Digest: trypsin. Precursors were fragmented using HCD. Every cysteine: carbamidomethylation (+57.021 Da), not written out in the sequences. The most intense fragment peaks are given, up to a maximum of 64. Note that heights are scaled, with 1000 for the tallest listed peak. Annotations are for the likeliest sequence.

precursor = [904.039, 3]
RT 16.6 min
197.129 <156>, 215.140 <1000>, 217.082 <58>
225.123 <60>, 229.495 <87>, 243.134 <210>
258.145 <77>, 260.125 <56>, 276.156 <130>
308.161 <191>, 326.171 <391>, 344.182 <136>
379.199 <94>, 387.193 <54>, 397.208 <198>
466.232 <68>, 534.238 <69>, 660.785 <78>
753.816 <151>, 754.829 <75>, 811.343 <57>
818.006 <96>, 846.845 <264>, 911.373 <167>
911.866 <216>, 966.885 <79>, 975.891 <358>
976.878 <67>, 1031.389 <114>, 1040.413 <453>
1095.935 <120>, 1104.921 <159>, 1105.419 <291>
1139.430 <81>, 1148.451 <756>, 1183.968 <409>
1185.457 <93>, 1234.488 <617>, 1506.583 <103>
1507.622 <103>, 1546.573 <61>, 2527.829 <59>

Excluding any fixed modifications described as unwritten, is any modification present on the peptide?
The answer is no.

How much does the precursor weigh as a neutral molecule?
Multiplying (m/z − 1.00728) by 3 gives a neutral mass of 2709.095 Da.

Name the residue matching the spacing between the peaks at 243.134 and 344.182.
The two peaks differ by 101.048; this matches threonine (T), residue mass 101.048.

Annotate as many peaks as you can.
215.140 (a2), 217.082 (int(SE)), 225.123 (b2-H2O), 243.134 (b2), 258.145 (y2-H2O), 260.125 (int(TAS)), 276.156 (y2), 326.171 (b3-H2O), 344.182 (b3), 387.193 (y3-H2O), 397.208 (b4-H2O), 534.238 (y4), 660.785 (y11++), 753.816 (y13++), 846.845 (y15++), 911.373 (y16++), 966.885 (y17-H2O++), 975.891 (y17++), 1040.413 (y18++), 1095.935 (y19-H2O++), 1104.921 (y19++), 1105.419 (y19++ 13C), 1148.451 (y20++), 1183.968 (y21++), 1234.488 (y22++)

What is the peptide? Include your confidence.
- EITASEEEEGEGEGEREGEEEEEK (almost certain, 99%)

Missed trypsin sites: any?
Total missed: 1 (after R16).

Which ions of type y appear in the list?
y2, y4, y11, y13, y15, y16, y17, y18, y19, y20, y21 and y22.

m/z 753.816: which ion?
At m/z 753.816: y13++, corresponding to the last 13 residues (GEGEREGEEEEEK), charge 2+.

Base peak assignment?
m/z 215.140: a2, the first 2 residues (EI), charge 1+, minus CO.